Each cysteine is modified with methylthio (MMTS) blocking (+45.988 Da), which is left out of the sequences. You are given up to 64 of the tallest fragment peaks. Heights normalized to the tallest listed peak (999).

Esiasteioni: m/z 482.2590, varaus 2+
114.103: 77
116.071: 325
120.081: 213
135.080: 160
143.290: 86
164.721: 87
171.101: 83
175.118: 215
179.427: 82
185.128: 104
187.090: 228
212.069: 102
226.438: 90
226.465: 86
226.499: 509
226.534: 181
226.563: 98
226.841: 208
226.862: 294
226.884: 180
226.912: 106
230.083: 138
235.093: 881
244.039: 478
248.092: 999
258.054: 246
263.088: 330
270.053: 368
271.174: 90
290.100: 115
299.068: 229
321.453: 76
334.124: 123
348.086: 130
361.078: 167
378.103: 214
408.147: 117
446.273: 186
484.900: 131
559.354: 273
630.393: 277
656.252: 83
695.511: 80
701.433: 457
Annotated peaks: {"235.093": "a2", "701.433": "y7", "263.088": "b2", "630.393": "y6", "559.354": "y5", "175.118": "y1", "446.273": "y4", "334.124": "b3", "271.174": "y2-NH3"}
Matches: {"CLAALASLR": 0.99}
Modifications: only the fixed ones; Chemical formula: C40H74N12O11S2; Mass error: -0.7 ppm; Share of listed intensity explained: 29%; Bond coverage: 5 of 8; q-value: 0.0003; Taxon: Homo sapiens; Neutral mass: 962.503 Da; Order not shown by the fragments: C1-L2, A6-L8

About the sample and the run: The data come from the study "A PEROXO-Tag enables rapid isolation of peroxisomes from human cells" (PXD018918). The material is from Homo sapiens. Recorded for this sample: strain: HEK293T; material: peroxisome immunoprecipitate; extract: anti-HA immunoprecipitation (PEROXO-IP); pool: Control-PEROXO and HA-PEROXO cells combined, high pH fractionated. Cleaved with trypsin. The data come from Q Exactive HF-X.